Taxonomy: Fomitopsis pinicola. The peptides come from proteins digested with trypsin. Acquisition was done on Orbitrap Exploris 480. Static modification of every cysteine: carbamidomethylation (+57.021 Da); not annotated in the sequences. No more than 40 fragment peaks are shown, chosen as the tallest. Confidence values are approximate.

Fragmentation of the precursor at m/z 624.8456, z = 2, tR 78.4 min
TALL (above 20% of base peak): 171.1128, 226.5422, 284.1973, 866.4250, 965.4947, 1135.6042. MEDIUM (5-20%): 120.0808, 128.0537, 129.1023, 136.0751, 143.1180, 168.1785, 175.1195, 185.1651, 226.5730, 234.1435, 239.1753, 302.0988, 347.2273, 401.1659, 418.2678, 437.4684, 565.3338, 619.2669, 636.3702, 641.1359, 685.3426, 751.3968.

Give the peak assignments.
120.08 = imm. F, 129.10 = y1-H2O, 143.12 = a2, 171.11 = b2, 234.14 = y2, 284.20 = b3, 302.10 = internal DDA, 347.23 = y3, 401.17 = internal VDDA, 418.27 = y4, 565.33 = y5, 636.37 = y6, 751.40 = y7, 866.43 = y8, 965.49 = y9, 1135.60 = y11

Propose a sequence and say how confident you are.
IGLVDDAFALSK (confident, 99%)

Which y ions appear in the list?
y2, y3, y4, y5, y6, y7, y8, y9 and y11.

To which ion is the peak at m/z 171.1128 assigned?
The ion b2 accounts for m/z 171.1128: the first 2 residues (IG), charge 1+.

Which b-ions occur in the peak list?
b2 and b3.

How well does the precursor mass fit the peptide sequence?
The error is +0.4 ppm relative to the theoretical m/z of 624.8454.